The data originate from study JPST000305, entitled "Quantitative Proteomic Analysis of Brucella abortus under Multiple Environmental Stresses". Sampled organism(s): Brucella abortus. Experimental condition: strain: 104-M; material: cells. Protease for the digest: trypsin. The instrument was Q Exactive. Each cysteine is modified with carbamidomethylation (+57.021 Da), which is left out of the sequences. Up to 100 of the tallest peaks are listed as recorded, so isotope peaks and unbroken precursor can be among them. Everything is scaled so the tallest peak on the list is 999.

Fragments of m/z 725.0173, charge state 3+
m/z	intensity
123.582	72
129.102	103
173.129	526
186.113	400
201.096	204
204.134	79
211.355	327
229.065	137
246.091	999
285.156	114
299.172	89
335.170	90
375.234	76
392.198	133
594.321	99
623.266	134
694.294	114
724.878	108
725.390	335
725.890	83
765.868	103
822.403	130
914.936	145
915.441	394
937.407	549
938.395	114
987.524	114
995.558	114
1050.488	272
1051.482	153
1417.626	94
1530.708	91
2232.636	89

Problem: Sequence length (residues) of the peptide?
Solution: It has 20 residues.

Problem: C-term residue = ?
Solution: K = lysine.

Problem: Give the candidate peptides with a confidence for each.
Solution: MNVGQILETHLGWACAGMGK
How sure: very strong, 99%
Next best: none

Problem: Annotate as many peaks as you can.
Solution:
y2	204.134
y3	335.170
y4	392.198
y6	623.266
y7	694.294
y9	937.407
y10	1050.488
y13	1417.626
y14	1530.708
y14++	765.868
y15++	822.403
y17++	914.936
b2	246.091
y1-H2O	129.102
b2-NH3	229.065
int VGQ	285.156
int GQI	299.172

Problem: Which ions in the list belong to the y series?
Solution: y2, y3, y4, y6, y7, y9, y10, y13, y14, y15 and y17.